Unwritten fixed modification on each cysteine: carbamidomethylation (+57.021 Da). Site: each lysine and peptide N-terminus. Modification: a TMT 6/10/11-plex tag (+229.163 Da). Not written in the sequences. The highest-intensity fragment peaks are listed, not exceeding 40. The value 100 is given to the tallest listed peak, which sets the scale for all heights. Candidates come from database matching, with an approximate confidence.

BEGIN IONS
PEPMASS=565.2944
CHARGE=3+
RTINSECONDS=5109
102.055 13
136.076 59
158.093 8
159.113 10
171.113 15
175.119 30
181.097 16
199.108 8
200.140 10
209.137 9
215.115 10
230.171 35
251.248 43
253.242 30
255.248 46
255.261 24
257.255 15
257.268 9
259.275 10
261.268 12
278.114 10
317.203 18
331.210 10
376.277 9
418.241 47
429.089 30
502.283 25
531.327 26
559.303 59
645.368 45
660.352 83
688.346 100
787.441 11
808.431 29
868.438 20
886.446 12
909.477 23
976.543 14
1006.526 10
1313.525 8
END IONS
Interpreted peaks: {"y_1 +R": 175.119, "y_3 +VG": 331.210, "y_4 +S": 418.241, "y_5 +I": 531.327, "y_6 +N": 645.368, "y_7 +Y": 808.431, "y_8 +T": 909.477, "y_9 +P": 1006.526, "b_1 +S": 317.203, "b_3 +QG": 502.283, "b_4 +G": 559.303, "b_5 +E": 688.346, "b_7 +PT": 886.446, "y_1-NH3": 158.093, "y_2-NH3": 215.115, "b_7-H2O": 868.438, "a_5": 660.352, "PT-CO internal": 171.113, "PT-H2O internal": 181.097, "PT internal": 199.108, "YN internal": 278.114, "imm(E)": 102.055, "imm(Y)": 136.076, "cleaved tag": 230.171}
Call: SQGGEPTYNISVGR
How sure: 99%
Also possible: nothing close
Elemental formula: C69[13C]4H117N20[15N]O25
Monoisotopic mass: 1692.8634 Da
Precursor mass error: -1.2 ppm
Share of listed intensity explained: 71%
Cleavages seen: 11 of 13
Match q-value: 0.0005
Taxon: Cyprinodon variegatus
Measured neutral mass: 1692.861 Da
Order taken from the database: Q2-G3, V12-G13

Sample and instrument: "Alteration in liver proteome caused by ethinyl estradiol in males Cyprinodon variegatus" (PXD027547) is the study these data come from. The biological source of the sample is Cyprinodon variegatus. Sample details: run type: fraction series; material: liver; sex: male; TMT mix: 5 ethinyl estradiol 100 ng/L pools and 5 solvent control (DMSO) pools; time: 7 days exposure. The enzyme used for digestion was trypsin. MS/MS acquired on LTQ Orbitrap Elite.